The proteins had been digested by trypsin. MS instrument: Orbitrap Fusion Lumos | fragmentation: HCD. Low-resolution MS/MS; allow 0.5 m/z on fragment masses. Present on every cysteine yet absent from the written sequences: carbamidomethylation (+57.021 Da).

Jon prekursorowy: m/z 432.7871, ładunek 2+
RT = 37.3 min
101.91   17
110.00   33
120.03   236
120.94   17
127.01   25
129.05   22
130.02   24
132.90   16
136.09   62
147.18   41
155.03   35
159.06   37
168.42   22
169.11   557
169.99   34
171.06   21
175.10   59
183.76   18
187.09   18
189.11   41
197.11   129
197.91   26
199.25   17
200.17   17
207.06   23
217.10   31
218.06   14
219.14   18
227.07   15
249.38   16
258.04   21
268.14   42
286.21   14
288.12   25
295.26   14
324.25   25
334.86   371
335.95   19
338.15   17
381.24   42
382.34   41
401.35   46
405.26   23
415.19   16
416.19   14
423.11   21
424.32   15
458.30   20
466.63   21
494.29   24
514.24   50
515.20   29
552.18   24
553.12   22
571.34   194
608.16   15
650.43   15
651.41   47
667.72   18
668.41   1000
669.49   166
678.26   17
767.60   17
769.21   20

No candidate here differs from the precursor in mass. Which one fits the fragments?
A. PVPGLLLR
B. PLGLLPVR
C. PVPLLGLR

The peptide is PVPGLLLR (A).

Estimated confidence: 99%
Marked peaks:
ion	m/z
a2	169.11
y1	175.10
b2	197.11
y2	288.12
y6(2+)	334.86
y3	401.35
y5	571.34
y6-NH3	651.41
y6	668.41
y6+i	669.49